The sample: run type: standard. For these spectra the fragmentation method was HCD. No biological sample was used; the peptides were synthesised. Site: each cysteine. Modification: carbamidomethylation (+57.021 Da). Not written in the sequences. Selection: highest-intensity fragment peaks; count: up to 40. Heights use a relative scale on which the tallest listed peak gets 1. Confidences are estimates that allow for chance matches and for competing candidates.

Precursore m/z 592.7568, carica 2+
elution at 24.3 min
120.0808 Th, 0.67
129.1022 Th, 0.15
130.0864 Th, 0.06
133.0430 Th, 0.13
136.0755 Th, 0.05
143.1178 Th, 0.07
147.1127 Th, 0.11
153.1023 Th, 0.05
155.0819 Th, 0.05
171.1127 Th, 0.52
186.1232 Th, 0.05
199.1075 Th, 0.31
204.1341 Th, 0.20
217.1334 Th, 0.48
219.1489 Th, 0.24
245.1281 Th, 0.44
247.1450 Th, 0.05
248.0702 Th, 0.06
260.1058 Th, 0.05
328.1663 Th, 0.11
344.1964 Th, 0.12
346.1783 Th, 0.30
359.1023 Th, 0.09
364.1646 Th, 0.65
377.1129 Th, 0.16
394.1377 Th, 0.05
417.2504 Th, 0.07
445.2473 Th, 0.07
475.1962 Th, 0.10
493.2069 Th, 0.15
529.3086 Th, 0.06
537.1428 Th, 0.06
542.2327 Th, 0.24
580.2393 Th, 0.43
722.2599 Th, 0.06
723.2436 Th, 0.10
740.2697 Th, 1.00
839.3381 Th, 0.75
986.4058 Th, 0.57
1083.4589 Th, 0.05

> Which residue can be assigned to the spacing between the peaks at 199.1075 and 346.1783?
Observed 147.0708, residue mass 147.0684, matched to phenylalanine (F).

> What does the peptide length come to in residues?
10 residues.

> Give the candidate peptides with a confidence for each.
TPFVCSECGK, 0.99

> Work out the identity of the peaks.
120.0808 Imm-F | 129.1022 y1-H2O+ | 130.0864 y1-NH3+ | 133.0430 Imm-C(cam) | 147.1127 y1+ | 171.1127 a2+ | 186.1232 y2-H2O+ | 199.1075 b2+ | 204.1341 y2+ | 217.1334 int(PF-CO) | 219.1489 int(FV-CO) | 245.1281 int(PF) | 247.1450 int(FV) | 248.0702 int(CS) | 260.1058 int(VC) | 328.1663 b3-H2O+ | 344.1964 int(PFV) | 346.1783 b3+ | 359.1023 int(CSE-H2O) | 364.1646 y3+ | 377.1129 int(CSE) | 417.2504 a4+ | 445.2473 b4+ | 475.1962 y4-H2O+ | 493.2069 y4+ | 537.1428 int(CSEC) | 542.2327 y9++ | 580.2393 y5+ | 722.2599 y6-H2O+ | 723.2436 y6-NH3+ | 740.2697 y6+ | 839.3381 y7+ | 986.4058 y8+ | 1083.4589 y9+

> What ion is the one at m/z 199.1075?
m/z 199.1075 is identified as b2+, representing the first 2 residues (TP), charge 1+.

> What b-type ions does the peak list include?
b2, b3 and b4.

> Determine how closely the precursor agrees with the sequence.
Referenced to the computed m/z of 592.7574, the error is -1.0 ppm.